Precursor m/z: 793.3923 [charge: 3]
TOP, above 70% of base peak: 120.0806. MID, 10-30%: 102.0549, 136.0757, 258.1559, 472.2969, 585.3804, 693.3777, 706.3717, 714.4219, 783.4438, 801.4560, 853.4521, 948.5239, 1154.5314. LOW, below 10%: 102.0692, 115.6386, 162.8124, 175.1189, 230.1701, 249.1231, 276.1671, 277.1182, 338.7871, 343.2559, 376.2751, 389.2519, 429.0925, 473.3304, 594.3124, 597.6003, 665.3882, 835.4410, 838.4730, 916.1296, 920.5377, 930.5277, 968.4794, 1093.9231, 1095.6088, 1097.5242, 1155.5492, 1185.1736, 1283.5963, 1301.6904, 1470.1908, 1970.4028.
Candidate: [TMT6plex]-IEIESFFEGEDFSETLTR
P(correct): 0.99
Mods: a TMT 6/10/11-plex tag on the N-terminus; Error: +0.9 ppm; Cleavages seen: 15 of 17; Precursor neutral mass: 2377.155 Da; Residues whose order the peaks leave open: S13-T15
Marked peaks: 175.1189 (y1), 276.1671 (y2), 389.2519 (y3), 706.3717 (y6), 853.4521 (y7), 968.4794 (y8), 1097.5242 (y9), 1154.5314 (y10), 1283.5963 (y11), 343.2559 (b1), 472.2969 (b2), 585.3804 (b3), 714.4219 (b4), 801.4560 (b5), 948.5239 (b6), 1095.6088 (b7), 258.1559 (y2-H2O), 835.4410 (y7-H2O), 783.4438 (b5-H2O), 930.5277 (b6-H2O), 249.1231 (int FE-CO), 277.1182 (int FE), 102.0549 (imm. E), 120.0806 (imm. F), 230.1701 (intact tag)

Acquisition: Sample origin: Rattus norvegicus. Digestion was done with trypsin. Tandem mass spectra were obtained on LTQ Orbitrap Elite.